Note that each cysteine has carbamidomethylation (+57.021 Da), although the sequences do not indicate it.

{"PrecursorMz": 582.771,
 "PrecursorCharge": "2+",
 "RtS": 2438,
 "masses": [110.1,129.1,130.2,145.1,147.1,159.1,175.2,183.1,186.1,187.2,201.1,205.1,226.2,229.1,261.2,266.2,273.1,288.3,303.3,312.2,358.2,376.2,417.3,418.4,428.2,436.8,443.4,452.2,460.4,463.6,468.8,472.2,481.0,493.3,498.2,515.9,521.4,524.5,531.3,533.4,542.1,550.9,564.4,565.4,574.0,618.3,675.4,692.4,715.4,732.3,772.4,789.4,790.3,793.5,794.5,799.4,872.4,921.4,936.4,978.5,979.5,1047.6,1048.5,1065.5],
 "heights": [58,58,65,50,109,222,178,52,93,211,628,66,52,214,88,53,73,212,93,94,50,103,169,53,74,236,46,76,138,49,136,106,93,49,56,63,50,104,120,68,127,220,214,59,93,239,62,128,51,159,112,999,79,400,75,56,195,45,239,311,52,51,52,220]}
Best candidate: DLM[Oxidation]GNSNELR
Match confidence: 0.99
Mods: oxidation on M3; Chemical formula: C45H77N15O19S; Theoretical neutral mass: 1163.5241 Da; Bonds covered: 8 of 9; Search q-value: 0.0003; Order taken from the database: D1-L2
Fragment assignments: 175.2 (y(1)); 288.3 (y(2)); 417.3 (y(3)); 531.3 (y(4)); 618.3 (y(5)); 732.3 (y(6)); 789.4 (y(7)); 936.4 (y(8)); 468.8 (y(8)++); 229.1 (b(2)); 376.2 (b(3)); 715.4 (y(6)-NH3); 772.4 (y(7)-NH3); 358.2 (b(3)-H2O); 201.1 (a(2)); 574.0 (p-H2O++); 418.4 (y(3) isotope); 790.3 (y(7) isotope)

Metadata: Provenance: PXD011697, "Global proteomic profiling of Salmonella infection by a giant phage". Biological source: Salmonella phage SPN3US. Digestion: trypsin. Mass spectrometer used: Orbitrap Fusion Lumos. MS2 resolution: low (0.5 m/z tolerance).